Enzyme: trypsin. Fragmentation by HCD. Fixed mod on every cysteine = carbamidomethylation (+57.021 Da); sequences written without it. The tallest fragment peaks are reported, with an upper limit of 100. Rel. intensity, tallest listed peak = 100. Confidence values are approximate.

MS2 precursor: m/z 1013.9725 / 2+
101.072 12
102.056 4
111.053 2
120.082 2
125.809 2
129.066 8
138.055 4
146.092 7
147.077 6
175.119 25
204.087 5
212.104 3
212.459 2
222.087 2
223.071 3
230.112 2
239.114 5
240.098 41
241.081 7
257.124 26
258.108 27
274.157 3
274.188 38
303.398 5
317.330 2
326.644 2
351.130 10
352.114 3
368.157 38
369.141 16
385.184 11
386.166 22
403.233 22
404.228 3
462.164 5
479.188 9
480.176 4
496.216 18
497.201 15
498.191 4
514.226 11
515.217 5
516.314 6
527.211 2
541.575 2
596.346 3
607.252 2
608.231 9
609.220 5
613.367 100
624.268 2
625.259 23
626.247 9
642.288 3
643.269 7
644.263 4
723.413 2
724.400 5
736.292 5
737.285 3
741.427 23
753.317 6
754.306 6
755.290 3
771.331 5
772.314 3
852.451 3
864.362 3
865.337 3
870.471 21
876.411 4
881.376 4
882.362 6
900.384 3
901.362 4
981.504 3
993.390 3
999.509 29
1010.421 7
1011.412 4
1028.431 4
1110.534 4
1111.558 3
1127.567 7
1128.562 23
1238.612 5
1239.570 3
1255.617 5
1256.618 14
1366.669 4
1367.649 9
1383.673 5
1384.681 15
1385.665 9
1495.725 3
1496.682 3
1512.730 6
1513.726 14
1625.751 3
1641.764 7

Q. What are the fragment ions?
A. 101.072 [immonium Q] | 102.056 [a(1)] | 175.119 [y(1)] | 230.112 [a(2)] | 240.098 [b(2)-H2O] | 241.081 [b(2)-NH3] | 257.124 [int QQ] | 258.108 [b(2)] | 274.188 [y(2)] | 368.157 [b(3)-H2O] | 369.141 [b(3)-NH3] | 385.184 [int QQQ] | 386.166 [b(3)] | 403.233 [y(3)] | 496.216 [b(4)-H2O] | 497.201 [b(4)-NH3] | 514.226 [b(4)] | 516.314 [y(4)] | 596.346 [y(5)-NH3] | 613.367 [y(5)] | 625.259 [b(5)-H2O] | 626.247 [b(5)-NH3] | 643.269 [b(5)] | 723.413 [y(6)-H2O] | 724.400 [y(6)-NH3] | 741.427 [y(6)] | 754.306 [b(6)-H2O] | 755.290 [b(6)-NH3] | 772.314 [b(6)] | 852.451 [y(7)-H2O] | 870.471 [y(7)] | 876.411 [y(14)-H2O(2+)] | 882.362 [b(7)-H2O] | 900.384 [b(7)] | 981.504 [y(8)-H2O] | 999.509 [y(8)] | 1010.421 [b(8)-H2O] | 1011.412 [b(8)-NH3] | 1028.431 [b(8)] | 1110.534 [y(9)-NH3] | 1127.567 [y(9)] | 1238.612 [y(10)-NH3] | 1255.617 [y(10)] | 1366.669 [y(11)-H2O] | 1367.649 [y(11)-NH3] | 1384.681 [y(11)] | 1495.725 [y(12)-H2O] | 1496.682 [y(12)-NH3] | 1513.726 [y(12)] | 1641.764 [y(13)]

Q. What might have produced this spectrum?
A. EQQQEEQQEEQPLEVR (near certain, 99%)

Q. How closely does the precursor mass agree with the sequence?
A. With a calculated m/z of 1013.9692, the error comes to +3.2 ppm.

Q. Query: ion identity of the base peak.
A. Peak m/z 613.367 -> y(5): the last 5 residues (PLEVR), charge 1+.